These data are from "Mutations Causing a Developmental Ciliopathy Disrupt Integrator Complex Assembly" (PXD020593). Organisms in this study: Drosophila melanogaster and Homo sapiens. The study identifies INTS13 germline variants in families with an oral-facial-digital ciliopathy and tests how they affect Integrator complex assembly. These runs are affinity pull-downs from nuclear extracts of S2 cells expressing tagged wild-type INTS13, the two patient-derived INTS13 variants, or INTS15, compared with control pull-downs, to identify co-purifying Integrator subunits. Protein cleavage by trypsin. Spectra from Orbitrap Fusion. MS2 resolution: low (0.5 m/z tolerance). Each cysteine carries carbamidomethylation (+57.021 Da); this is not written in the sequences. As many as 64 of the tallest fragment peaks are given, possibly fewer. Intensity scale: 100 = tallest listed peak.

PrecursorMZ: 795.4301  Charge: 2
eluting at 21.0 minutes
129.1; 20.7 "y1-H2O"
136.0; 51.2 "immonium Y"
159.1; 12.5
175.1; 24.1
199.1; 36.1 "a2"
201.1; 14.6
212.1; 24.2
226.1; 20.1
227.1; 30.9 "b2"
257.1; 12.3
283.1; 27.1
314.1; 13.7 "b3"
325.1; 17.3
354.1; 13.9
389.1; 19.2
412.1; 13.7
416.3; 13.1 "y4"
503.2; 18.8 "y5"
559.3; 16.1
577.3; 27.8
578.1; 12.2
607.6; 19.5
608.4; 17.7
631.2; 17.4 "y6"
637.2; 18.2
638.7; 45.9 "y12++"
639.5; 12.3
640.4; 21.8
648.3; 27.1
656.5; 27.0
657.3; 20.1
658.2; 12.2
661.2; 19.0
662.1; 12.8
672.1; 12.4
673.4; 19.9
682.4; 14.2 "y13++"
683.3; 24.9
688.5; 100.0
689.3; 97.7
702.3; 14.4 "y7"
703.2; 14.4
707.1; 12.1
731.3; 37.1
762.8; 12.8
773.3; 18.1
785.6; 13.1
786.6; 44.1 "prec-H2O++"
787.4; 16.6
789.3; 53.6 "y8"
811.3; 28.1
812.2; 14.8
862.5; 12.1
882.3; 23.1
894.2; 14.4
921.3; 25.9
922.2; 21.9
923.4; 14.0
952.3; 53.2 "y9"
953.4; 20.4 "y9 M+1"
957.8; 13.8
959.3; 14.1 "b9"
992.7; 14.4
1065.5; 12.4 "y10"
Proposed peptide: LLSPNLYSAQSPATK
Certainty: firm
Protein match: DNA repair protein complementing XP-C cells homolog (Xpc, Q24595) | Order not fixed by the main ion series: P4-N5, P12-K15